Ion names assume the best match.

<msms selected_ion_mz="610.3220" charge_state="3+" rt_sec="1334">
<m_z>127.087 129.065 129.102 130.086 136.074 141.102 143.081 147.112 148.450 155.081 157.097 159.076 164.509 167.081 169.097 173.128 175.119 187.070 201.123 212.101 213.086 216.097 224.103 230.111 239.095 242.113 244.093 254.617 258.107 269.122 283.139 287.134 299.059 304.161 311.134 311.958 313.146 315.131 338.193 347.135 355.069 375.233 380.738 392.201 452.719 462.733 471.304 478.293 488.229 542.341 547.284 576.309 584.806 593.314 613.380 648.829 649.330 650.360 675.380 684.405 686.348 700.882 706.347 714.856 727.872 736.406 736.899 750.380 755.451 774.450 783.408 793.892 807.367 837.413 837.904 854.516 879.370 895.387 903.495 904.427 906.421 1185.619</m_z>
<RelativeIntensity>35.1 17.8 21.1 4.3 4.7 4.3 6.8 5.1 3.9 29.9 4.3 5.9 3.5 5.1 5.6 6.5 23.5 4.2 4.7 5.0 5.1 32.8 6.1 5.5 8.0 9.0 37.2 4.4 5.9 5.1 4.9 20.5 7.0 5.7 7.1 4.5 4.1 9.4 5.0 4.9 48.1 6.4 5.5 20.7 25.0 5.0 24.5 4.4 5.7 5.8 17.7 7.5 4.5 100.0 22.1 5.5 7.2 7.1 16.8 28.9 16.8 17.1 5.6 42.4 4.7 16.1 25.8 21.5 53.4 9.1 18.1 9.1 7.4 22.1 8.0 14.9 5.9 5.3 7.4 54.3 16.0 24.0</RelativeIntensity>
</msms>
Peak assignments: {"143.081": "b2", "175.119": "y1", "212.101": "b3-H2O", "230.111": "b3", "287.134": "internal ASQ", "471.304": "y4", "478.293": "y10²⁺", "542.341": "y5", "613.380": "y6", "650.360": "y13²⁺", "684.405": "y7", "700.882": "y14²⁺", "727.872": "y15-NH3²⁺", "736.406": "y15²⁺", "755.451": "y8", "854.516": "y9"}
Best hit: AASQATSEQTVAAAAPAKR (99%)
Modifications: none
Calculated mass: 1827.9439 Da
Precursor mass error: +0.2 ppm
Matched intensity: 22%
Bonds covered: 13 of 18
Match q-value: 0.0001
Protein: Transmembrane protein (TGGT1_261430, S7UY85)
Protein positions: 884-902
Species: Toxoplasma gondii
Precursor neutral mass: 1827.944 Da
Order not shown by the fragments: S7-Q9, P16-K18
Probably mixed in: GPSSAGGEPNAEVKGDVTR (3+, m/z 609.97): b2 155.081, b3 242.113, y3 375.233, y5 547.284, y6 675.380, y7 774.450, y8 903.495, y11 1185.619

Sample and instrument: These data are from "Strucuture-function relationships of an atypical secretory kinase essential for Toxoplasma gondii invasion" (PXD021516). The sample derives from Toxoplasma gondii GT1. Enzyme used for proteolysis: trypsin. Instrument = Q Exactive Plus.